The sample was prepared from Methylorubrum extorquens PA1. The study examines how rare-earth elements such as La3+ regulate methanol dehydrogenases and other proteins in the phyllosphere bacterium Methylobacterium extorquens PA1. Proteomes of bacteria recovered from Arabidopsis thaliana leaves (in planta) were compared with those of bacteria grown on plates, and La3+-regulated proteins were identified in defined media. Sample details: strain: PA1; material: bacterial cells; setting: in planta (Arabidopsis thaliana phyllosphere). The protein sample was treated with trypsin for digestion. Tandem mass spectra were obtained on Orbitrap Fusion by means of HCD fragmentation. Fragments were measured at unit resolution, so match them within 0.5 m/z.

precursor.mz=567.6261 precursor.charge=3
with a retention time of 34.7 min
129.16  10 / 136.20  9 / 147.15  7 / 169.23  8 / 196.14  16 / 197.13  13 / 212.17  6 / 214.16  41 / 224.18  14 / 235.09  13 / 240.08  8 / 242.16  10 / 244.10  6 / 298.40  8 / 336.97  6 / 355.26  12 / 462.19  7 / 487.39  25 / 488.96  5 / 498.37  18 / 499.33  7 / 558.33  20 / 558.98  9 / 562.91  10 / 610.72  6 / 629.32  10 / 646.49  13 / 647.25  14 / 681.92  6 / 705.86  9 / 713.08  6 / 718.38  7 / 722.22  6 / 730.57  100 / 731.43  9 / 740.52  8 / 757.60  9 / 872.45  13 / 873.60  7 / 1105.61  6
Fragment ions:
147.15  y1 +K
462.19  y3 +WE
647.25  y5 +GK
718.38  y6 +A
1105.61  y10
610.72  y11(2+) +D
646.49  y12(2+) +A
681.92  y13(2+) +A
730.57  y14(2+) +P
487.39  y14(3+)
242.16  b2 +QI
129.16  y1-H2O
629.32  y5-H2O
224.18  b2-H2O
214.16  a2
Peptide: QIPAADASTQAGKWEK
P(correct): 0.99
Chemical formula: C74H117N21O25
Precursor mass error: +2.1 ppm
Explained intensity: 53%
Bonds covered: 9 of 15
Measured neutral mass: 1699.856 Da